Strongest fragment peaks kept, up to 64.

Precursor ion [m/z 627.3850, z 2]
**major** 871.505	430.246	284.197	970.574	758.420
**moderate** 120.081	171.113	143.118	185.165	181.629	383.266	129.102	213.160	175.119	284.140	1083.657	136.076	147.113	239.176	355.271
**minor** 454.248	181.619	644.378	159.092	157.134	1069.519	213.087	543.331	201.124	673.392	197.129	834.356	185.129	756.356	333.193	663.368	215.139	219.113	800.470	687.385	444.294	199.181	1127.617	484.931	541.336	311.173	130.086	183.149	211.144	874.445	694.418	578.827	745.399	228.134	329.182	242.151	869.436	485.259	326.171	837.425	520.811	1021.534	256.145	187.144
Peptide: GLLVINTLPWK, 0.99
Modified residues: none
Molecular formula: C61H100N14O14
Theoretical neutral mass: 1252.7543 Da
Bonds covered: 9 of 10
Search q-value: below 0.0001
Precursor neutral mass: 1252.755 Da
Residues the ladder does not order: G1-L2
Peaks accounted for:
871.505,y7
430.246,y3
284.197,b3
970.574,y8
758.420,y6
171.113,b2
143.118,a2
185.165,internal-LV-CO
383.266,b4
129.102,y1-H2O
213.160,internal-LV
284.140,internal-PW
1083.657,y9
147.113,y1
355.271,a4
644.378,y5
159.092,imm W
543.331,y4
197.129,internal-TL-H2O
333.193,y2
215.139,internal-TL
311.173,internal-INT-H2O
130.086,y1-NH3
183.149,internal-LP-CO
211.144,internal-LP
694.418,b7-NH3
228.134,internal-IN
329.182,internal-INT
256.145,internal-PW-CO
187.144,internal-TL-CO

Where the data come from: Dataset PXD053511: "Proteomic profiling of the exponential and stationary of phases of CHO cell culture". The analysed material came from Cricetulus griseus. The sample: strain: CHO-K1GS (non-antibody producing); material: cell pellet; medium: CD FortiCHO with 4 mM L-glutamine; treatment: cycloheximide before harvest; dose: 100 µg/ml for 5 min; time: 96 h (exponential phase). The enzyme used for digestion was trypsin. Fragment spectra were generated by HCD and measured on Orbitrap Eclipse.